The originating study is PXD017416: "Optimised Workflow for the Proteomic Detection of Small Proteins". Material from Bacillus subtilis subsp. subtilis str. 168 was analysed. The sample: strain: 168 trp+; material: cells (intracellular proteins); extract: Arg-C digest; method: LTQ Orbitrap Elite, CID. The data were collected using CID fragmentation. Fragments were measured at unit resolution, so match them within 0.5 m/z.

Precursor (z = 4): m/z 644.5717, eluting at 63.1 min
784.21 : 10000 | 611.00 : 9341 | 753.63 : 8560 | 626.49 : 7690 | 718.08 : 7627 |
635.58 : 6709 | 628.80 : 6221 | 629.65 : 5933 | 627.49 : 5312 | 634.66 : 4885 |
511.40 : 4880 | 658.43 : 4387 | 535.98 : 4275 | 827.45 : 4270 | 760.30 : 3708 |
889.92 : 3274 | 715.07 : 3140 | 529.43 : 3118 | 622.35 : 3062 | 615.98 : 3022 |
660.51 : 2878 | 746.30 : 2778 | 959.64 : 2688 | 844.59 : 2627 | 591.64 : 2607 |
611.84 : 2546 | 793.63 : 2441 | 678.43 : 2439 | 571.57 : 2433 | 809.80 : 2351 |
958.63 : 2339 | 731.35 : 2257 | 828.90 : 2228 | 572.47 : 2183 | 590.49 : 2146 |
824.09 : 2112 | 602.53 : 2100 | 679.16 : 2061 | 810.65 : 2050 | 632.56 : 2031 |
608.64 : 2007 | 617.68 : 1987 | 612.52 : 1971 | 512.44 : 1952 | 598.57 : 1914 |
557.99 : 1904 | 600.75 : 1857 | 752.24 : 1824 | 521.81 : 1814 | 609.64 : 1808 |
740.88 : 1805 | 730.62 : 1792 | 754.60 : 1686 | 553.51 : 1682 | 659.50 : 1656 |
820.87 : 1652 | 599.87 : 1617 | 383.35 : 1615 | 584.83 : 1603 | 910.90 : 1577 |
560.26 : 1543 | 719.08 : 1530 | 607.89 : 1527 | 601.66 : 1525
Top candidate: PELAKAFAELADVYVNDAFGAAHR
Assignment confidence: 99%
Alternative assignments: n/a
Elemental formula: C117H175N31O35 | Monoisotopic mass: 2574.2867 Da | Cleavages seen: 11 of 23 | Protein: Phosphoglycerate kinase (pgk, P40924) | Residues: 128-151 | Species: Bacillus subtilis | Observed mass: 2574.258 Da | Cleavage: one end was not made by the enzyme | Order taken from the database: P1-E2, L3-L10, D17-A18, G20-A21, A22-R24
What each peak is:
  784.21 y22+++
  611.00 y11++
  753.63 y14++
  718.08 y13++
  628.80 b12++
  511.40 y5
  658.43 y6
  535.98 b10++
  760.30 b14++
  660.51 y12++
  959.64 b18++
  844.59 y8
  678.43 b13++
  571.57 b11++
  809.80 b15++ or y15++
  958.63 y9
  512.44 y5 iso1
  659.50 y6 iso1
  383.35 y3